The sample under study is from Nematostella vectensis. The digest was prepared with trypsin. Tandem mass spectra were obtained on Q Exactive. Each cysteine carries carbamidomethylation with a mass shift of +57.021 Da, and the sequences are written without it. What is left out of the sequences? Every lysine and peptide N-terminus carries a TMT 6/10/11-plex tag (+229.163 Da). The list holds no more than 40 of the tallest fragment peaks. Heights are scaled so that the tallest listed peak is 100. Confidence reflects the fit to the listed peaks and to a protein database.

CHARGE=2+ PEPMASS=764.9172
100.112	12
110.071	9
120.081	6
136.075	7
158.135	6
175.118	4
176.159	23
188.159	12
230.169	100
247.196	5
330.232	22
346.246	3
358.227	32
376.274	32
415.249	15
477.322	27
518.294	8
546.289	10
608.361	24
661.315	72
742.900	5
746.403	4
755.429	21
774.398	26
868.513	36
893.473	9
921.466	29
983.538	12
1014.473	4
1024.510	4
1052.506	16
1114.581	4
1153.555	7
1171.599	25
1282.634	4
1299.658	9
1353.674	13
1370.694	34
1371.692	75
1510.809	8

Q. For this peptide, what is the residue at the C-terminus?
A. Lysine, i.e. K.

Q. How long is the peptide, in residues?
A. 9 residues in total.

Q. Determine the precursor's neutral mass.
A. 1527.820 Da; that is (m/z − 1.00728) times 2.

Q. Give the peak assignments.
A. 376.274: y1 +K | 477.322: y2 +T | 608.361: y3 +M | 755.429: y4 +F | 868.513: y5 +L | 983.538: y6 +D | 1114.581: y7 +M | 1171.599: y8 +G | 358.227: b1 +Q | 415.249: b2 +G | 546.289: b3 +M | 661.315: b4 +D | 774.398: b5 +L | 921.466: b6 +F | 1052.506: b7 +M | 1153.555: b8 +T | 330.232: a1 | 518.294: a3 | 746.403: a5 | 893.473: a6 | 1024.510: a7 | 120.081: imm. F | 230.169: intact tag

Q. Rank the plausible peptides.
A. QGMDLFMTK
Certainty: 99%